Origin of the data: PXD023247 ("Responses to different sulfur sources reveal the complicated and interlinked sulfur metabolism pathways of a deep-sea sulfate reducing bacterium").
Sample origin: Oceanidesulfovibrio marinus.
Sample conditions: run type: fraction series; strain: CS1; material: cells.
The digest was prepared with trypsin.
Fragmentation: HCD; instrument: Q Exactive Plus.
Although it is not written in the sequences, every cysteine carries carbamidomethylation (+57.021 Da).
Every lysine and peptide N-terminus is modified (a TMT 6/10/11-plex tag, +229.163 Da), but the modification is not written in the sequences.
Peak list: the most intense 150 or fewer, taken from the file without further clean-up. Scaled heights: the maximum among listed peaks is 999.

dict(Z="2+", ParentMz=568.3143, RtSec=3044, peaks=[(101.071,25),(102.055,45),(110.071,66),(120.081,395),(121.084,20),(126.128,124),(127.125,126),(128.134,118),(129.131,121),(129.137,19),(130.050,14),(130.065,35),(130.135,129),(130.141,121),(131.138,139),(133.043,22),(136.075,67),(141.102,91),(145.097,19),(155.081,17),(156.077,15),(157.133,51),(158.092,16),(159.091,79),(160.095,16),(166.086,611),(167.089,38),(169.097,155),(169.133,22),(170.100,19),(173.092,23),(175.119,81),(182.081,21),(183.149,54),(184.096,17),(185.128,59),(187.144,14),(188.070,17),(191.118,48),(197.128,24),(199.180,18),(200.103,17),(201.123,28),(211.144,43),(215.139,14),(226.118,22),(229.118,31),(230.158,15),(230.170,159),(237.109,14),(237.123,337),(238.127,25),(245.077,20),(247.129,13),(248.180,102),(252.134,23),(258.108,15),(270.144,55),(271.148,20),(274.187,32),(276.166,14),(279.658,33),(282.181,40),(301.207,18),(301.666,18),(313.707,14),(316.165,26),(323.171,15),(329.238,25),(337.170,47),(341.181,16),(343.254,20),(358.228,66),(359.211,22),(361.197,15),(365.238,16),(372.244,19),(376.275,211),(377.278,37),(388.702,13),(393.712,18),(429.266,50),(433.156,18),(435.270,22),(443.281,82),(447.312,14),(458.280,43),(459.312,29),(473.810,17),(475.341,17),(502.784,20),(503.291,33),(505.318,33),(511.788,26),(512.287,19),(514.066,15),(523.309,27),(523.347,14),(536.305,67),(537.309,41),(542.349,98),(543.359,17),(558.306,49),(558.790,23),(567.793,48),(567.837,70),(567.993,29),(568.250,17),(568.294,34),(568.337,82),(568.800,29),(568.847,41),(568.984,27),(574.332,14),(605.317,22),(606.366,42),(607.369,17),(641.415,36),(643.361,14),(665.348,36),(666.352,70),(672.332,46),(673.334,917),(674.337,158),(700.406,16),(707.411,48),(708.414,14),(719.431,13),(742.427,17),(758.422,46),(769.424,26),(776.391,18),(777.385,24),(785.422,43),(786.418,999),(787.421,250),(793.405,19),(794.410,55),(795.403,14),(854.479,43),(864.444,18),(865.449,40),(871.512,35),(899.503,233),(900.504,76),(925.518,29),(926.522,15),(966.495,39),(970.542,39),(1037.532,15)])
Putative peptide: QAEDLLAF, almost certain, 99%
Modifications: only the fixed ones
Chemical formula: C49[13C]4H83N10[15N]O16
Precursor mass error: +1.5 ppm
Explained intensity: 59%
Cleavages seen: 7 of 7
Neutral mass: 1134.614 Da
Interpreted peaks:
* 786.418 = b5
* 673.334 = b4
* 166.086 = y1
* 120.081 = immonium F
* 237.123 = y2
* 787.421 = b5+i
* 899.503 = b6
* 230.170 = whole tag
* 674.337 = b4+i
* 131.138 = tag reporter
* 130.135 = tag reporter
* 127.125 = tag reporter
* 126.128 = tag reporter
* 130.141 = tag reporter
* 129.131 = tag reporter
* 128.134 = tag reporter
* 900.504 = b6+i
* 358.228 = b1
* 185.128 = internal LA
* 157.133 = internal LA-CO
* 429.266 = b2
* 558.306 = b3
* 758.422 = a5
* 102.055 = immonium E
* 970.542 = b7
* 167.089 = y1+i
* 871.512 = a6
* 229.118 = internal DL
* 201.123 = internal DL-CO
* 101.071 = immonium Q
* 238.127 = y2+i
* 245.077 = internal ED
* 121.084 = immonium F+i
* 129.137 = tag reporter